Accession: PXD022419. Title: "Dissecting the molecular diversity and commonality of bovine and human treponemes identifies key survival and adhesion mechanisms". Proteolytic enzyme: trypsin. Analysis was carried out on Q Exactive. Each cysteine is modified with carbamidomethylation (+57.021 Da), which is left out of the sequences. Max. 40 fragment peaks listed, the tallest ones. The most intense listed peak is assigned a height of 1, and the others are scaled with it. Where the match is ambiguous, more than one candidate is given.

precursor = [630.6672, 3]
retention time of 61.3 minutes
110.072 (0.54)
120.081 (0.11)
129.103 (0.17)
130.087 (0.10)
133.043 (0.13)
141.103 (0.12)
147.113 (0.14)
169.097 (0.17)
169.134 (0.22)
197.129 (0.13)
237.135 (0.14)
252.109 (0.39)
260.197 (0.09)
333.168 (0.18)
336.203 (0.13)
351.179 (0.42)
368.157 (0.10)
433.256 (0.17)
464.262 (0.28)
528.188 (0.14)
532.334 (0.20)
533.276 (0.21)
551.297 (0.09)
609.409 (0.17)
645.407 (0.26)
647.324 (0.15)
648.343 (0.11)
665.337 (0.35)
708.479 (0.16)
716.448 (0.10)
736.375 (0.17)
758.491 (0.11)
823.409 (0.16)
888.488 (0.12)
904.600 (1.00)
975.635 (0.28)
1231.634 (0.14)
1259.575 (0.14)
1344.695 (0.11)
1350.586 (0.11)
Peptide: APVFMIDEVDKIGNSVR (prob. 90%)
Modifications: none; Molecular formula: C83H136N22O26S; Calculated mass: 1888.9717 Da; Error: +4.3 ppm; Backbone bonds with an ion: 4 of 16; Protein: Lon protease (lon, A0A0B7GSF2); Position in protein: 473-489; Precursor neutral mass: 1888.980 Da; Residues the ladder does not order: A1-P2, V3-M5, D7-V9, D10-R17
Ions assigned: 888.488 = y8 | 1231.634 = y11 | 1344.695 = y12 | 169.097 = b2 | 141.103 = a2 | 120.081 = Imm-F